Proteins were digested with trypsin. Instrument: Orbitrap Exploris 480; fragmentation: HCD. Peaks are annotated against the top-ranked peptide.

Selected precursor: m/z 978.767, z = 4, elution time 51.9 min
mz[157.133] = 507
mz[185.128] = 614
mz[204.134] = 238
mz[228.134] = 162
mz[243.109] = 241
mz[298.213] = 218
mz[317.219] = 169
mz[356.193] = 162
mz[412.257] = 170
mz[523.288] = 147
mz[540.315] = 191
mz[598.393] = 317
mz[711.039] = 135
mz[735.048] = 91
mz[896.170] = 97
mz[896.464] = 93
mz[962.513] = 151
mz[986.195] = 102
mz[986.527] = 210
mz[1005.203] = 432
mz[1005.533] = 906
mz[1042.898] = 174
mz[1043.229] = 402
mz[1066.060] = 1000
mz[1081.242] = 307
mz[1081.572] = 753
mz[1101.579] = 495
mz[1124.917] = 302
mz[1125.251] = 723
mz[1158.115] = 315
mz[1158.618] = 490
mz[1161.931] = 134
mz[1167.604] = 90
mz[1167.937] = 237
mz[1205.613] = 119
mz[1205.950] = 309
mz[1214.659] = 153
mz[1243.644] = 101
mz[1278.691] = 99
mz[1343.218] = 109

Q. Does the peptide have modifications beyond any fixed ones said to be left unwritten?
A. None to report.

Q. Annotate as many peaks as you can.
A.
m/z 204.134: y2
m/z 317.219: y3
m/z 598.393: y6
m/z 1158.618: y11
m/z 1066.060: y20^2
m/z 711.039: y20^3
m/z 1101.579: y21^2
m/z 1158.115: y22^2
m/z 1214.659: y23^2
m/z 1278.691: y24^2
m/z 1343.218: y25^2
m/z 962.513: y27^3
m/z 986.195: y28^3
m/z 1005.203: y29^3
m/z 1042.898: y30^3
m/z 1081.242: y31^3
m/z 1124.917: y32^3
m/z 1167.604: y33^3
m/z 1205.613: y34^3
m/z 185.128: b2
m/z 298.213: b3
m/z 412.257: b4
m/z 540.315: b5
m/z 523.288: b5-17
m/z 157.133: a2
m/z 228.134: internal LN
m/z 243.109: internal NQ
m/z 356.193: internal LNQ
m/z 986.527: y28^3 13C
m/z 1005.533: y29^3 13C
m/z 1043.229: y30^3 13C
m/z 1081.572: y31^3 13C
m/z 1125.251: y32^3 13C
m/z 1167.937: y33^3 13C
m/z 1205.950: y34^3 13C

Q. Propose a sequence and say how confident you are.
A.
#1 ALLNQMDLGASLEQLLAPGKANSFRDSENVMPALLGK (0.98)

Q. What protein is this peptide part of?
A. Sulfatase (Amuc_0121, B2ULS2), residues 388 to 424.

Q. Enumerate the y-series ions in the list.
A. y2, y3, y6, y11, y20, y21, y22, y23, y24, y25, y27, y28, y29, y30, y31, y32, y33 and y34.